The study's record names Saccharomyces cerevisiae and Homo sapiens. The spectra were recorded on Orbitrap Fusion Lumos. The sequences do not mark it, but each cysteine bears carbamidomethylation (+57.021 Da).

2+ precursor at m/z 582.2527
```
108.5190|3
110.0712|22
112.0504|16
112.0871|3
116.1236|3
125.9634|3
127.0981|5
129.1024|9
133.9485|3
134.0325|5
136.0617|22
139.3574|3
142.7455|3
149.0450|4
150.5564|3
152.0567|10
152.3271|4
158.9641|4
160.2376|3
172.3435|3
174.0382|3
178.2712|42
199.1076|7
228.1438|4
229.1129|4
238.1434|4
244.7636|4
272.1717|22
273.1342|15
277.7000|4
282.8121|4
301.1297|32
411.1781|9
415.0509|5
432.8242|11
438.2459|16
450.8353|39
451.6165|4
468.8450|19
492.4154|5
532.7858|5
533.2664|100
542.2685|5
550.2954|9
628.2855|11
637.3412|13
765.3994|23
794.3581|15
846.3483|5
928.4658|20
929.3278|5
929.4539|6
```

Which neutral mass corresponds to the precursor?
Multiplying (m/z − 1.00728) by 2 gives a neutral mass of 1162.491 Da.

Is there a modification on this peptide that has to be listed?
Yes. Modification(s): phosphorylation on S7.

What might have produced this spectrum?
HYQAQPS[Phospho]PR
Posterior probability: 99%

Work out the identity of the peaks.
533.2664: precursor-H3PO4++ | 301.1297: b2+ | 765.3994: y7-H3PO4+ | 110.0712: immonium H | 272.1717: y2+ | 928.4658: y8-H3PO4+ | 438.2459: y4-H3PO4+ | 273.1342: a2+ | 794.3581: b7-H3PO4+ | 637.3412: y6-H3PO4+ | 628.2855: b5+ | 411.1781: b3-H2O+ | 929.4539: y8-H3PO4+ iso1 | 846.3483: y7-NH3+ | 112.0871: immonium R-NH3

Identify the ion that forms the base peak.
That peak, m/z 533.2664, is precursor-H3PO4++: the whole peptide after loss of phosphoric acid.